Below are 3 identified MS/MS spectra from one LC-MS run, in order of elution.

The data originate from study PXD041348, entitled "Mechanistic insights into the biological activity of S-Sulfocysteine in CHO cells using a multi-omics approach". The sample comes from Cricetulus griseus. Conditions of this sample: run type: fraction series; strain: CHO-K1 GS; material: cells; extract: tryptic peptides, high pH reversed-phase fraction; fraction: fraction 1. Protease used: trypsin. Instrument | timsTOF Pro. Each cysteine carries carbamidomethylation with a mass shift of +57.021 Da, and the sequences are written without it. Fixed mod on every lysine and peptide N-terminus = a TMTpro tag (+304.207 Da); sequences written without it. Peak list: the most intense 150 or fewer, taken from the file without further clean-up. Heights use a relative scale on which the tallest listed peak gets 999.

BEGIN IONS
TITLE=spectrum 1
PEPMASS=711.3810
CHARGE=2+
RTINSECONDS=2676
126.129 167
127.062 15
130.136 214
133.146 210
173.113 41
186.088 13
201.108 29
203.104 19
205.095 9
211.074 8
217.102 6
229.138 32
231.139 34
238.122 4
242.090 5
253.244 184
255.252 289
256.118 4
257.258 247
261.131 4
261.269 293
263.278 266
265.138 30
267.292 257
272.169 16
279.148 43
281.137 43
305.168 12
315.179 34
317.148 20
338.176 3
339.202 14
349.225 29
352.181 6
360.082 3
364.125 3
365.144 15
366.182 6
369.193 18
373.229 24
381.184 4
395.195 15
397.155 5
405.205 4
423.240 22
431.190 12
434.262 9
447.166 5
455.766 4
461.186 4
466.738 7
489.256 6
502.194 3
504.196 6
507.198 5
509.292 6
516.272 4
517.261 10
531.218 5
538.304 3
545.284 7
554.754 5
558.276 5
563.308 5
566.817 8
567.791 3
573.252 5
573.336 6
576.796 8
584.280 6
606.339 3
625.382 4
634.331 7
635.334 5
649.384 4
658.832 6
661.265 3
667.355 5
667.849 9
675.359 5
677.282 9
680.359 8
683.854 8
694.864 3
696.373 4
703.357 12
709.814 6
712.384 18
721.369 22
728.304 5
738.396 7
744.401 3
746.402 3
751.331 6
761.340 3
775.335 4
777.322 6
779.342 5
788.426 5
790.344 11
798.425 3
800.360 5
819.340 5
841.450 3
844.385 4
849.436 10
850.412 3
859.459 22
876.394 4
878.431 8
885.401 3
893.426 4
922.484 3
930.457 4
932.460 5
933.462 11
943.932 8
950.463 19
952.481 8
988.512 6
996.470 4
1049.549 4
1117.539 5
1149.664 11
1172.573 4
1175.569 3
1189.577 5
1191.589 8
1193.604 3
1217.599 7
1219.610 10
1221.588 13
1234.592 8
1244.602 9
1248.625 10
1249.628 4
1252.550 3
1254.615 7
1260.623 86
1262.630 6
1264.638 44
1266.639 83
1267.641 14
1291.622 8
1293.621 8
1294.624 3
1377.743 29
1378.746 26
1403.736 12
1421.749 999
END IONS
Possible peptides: {"EEASQTVTPR": "90%"}
Mass error: -0.6 ppm
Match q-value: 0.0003
Fragment assignments: 126.129 -> reporter, 130.136 -> reporter, 133.146 -> reporter, 272.169 -> y2, 434.262 -> b1, 545.284 -> b2-H2O, 563.308 -> b2, 573.336 -> y5, 606.339 -> a3, 634.331 -> b3, 635.334 -> b3 iso1, 703.357 -> b4-H2O, 721.369 -> b4, 788.426 -> y7, 841.450 -> y8-H2O, 849.436 -> b5, 859.459 -> y8, 932.460 -> b6-H2O, 933.462 -> b6-NH3, 950.463 -> b6, 988.512 -> y9, 1049.549 -> b7, 1421.749 -> prec

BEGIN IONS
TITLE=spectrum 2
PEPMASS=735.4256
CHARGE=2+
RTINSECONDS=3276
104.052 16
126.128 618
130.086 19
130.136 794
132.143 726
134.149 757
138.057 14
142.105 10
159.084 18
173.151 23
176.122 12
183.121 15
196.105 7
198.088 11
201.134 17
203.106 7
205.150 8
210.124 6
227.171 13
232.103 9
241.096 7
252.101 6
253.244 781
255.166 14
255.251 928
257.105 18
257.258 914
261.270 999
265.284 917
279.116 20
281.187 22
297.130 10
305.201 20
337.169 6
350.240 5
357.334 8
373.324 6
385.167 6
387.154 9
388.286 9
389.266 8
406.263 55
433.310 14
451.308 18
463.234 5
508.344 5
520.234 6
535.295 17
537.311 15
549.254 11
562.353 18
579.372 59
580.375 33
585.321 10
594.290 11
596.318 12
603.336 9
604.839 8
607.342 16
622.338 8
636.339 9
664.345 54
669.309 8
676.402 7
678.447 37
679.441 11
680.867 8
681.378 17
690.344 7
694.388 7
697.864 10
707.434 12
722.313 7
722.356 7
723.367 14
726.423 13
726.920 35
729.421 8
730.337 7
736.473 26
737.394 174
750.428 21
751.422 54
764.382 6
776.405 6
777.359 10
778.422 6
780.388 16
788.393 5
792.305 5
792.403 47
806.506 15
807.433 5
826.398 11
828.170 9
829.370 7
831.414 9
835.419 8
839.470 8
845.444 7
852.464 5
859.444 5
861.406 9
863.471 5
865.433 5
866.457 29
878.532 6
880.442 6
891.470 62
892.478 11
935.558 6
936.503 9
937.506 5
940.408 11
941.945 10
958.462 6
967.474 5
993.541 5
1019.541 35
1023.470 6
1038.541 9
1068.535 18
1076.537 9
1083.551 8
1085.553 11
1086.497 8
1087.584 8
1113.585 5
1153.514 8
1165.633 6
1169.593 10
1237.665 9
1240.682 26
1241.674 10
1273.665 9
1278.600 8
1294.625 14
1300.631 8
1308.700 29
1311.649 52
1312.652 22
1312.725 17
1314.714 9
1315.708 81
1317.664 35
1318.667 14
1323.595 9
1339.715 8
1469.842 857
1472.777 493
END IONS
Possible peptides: {"TEEQVQK": "90%"}
Mass error: -1.1 ppm
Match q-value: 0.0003
Fragment assignments: 126.128 -> reporter, 130.136 -> reporter, 132.143 -> reporter, 134.149 -> reporter, 406.263 -> b1, 433.310 -> y1-H2O, 535.295 -> b2, 562.353 -> y2-NH3, 579.372 -> y2, 580.375 -> y2 iso1, 636.339 -> a3, 664.345 -> b3, 678.447 -> y3, 726.423 -> prec-H2O++, 726.920 -> prec-NH3++, 792.403 -> b4, 806.506 -> y4, 863.471 -> a5, 891.470 -> b5, 892.478 -> b5 iso1, 935.558 -> y5, 1019.541 -> b6, 1469.842 -> prec

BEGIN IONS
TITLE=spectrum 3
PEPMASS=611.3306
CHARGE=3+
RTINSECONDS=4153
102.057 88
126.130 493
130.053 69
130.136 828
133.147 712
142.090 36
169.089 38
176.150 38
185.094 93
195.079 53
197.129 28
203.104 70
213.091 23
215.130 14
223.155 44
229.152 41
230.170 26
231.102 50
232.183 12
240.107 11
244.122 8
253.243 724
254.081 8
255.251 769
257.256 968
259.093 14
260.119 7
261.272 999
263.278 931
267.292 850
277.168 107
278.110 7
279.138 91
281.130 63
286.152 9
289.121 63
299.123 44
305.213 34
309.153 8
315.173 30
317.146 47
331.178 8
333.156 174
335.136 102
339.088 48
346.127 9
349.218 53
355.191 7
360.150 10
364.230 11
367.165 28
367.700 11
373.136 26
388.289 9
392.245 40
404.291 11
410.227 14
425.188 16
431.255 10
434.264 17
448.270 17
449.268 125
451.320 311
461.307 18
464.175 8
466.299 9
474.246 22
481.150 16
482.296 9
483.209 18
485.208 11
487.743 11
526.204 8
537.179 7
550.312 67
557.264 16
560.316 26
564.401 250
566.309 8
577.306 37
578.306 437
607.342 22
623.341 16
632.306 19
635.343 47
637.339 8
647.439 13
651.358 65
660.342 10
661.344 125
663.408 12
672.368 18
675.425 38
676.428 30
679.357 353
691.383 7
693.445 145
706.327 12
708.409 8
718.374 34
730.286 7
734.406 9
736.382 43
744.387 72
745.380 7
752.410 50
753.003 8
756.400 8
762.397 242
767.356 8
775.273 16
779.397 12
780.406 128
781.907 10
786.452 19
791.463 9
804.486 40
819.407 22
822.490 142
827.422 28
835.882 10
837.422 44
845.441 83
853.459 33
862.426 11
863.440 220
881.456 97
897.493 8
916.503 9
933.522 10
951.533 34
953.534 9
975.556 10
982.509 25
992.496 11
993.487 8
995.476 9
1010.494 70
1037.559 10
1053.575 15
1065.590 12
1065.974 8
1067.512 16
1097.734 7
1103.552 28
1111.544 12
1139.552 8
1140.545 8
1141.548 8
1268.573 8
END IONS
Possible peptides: {"SGETTTEEEIK": "99%"}
Mass error: -0.4 ppm
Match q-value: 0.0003
Fragment assignments: 126.130 -> reporter, 130.136 -> reporter, 133.147 -> reporter, 305.213 -> whole tag, 392.245 -> b1, 431.255 -> b2-H2O, 449.268 -> b2, 451.320 -> y1, 550.312 -> a3, 564.401 -> y2, 578.306 -> b3, 651.358 -> a4, 661.344 -> b4-H2O, 679.357 -> b4, 693.445 -> y3, 752.410 -> a5, 762.397 -> b5-H2O, 780.406 -> b5, 804.486 -> y4-H2O, 822.490 -> y4, 853.459 -> a6, 863.440 -> b6-H2O, 881.456 -> b6, 933.522 -> y5-H2O, 951.533 -> y5, 992.496 -> b7-H2O, 1010.494 -> b7, 1268.573 -> b9